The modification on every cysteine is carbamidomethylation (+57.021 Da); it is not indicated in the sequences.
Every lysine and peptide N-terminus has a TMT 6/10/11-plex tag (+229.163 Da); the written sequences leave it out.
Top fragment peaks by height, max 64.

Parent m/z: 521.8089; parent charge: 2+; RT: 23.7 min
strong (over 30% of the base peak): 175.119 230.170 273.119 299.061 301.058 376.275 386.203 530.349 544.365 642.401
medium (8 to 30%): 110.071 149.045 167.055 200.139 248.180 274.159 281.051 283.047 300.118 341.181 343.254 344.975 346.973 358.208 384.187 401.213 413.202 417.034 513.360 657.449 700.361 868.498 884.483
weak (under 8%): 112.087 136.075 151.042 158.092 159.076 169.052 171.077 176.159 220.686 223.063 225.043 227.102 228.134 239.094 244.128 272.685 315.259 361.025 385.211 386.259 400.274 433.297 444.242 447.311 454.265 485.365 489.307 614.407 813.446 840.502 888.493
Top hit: LGIEPER, probable or IGIEPER, outside chance
These differ only by I and L, which have the same mass.
Modifications: only the fixed ones
Elemental formula: C43[13C]4H80N11[15N]O14
Monoisotopic mass: 1041.6021 Da
Bond coverage: 5 of 6
Stretches of unproven order: P5-E6
Interpreted peaks for the first candidate: {"y1": 175.119, "intact tag": 230.170, "b4": 642.401, "y3": 401.213, "y3-NH3": 384.187, "y6": 700.361, "b1": 343.254, "b6": 868.498, "b3": 513.360, "a1": 315.259, "y1-NH3": 158.092, "a4": 614.407, "b2": 400.274, "a6": 840.502, "a3": 485.365, "imm. R-NH3": 112.087}

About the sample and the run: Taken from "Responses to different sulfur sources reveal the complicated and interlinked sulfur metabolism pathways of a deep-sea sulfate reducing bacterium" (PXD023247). Sample from Oceanidesulfovibrio marinus. Conditions of this sample: run type: fraction series; strain: CS1; material: cells. The proteins were cleaved with trypsin. Fragmentation: HCD; instrument: Q Exactive Plus.